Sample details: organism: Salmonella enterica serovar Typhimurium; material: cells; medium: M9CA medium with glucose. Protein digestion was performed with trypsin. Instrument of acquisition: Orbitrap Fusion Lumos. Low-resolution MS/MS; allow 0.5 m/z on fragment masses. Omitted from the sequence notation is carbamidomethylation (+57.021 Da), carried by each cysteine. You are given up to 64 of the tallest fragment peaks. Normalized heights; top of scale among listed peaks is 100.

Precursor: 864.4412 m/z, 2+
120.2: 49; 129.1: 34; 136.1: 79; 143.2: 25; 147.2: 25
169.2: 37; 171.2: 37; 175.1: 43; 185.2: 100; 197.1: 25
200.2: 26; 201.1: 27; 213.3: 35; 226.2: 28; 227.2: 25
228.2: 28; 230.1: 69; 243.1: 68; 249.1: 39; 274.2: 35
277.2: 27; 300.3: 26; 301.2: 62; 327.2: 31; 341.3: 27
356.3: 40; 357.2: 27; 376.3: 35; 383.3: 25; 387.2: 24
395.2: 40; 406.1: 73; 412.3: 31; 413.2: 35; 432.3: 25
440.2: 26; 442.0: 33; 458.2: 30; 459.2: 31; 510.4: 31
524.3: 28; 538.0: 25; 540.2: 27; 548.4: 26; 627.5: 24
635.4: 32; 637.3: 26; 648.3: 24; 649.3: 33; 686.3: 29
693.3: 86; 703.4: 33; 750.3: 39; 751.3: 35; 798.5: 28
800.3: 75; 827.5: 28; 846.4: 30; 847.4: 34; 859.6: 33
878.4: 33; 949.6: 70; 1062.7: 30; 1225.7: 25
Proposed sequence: TQAMAYLAQLIEGYR
Estimated probability: 99%
Not ruled out: none found
Modified residues: none; Calculated mass: 1726.8712 Da
Marked peaks: 136.1 immonium Y, 175.1 y1, 230.1 b2, 301.2 b3, 395.2 y3, 432.3 b4, 524.3 y4, 637.3 y5, 648.3 b6-H2O, 649.3 b6-NH3 or y11++, 750.3 y6, 878.4 y7, 949.6 y8, 1062.7 y9, 1225.7 y10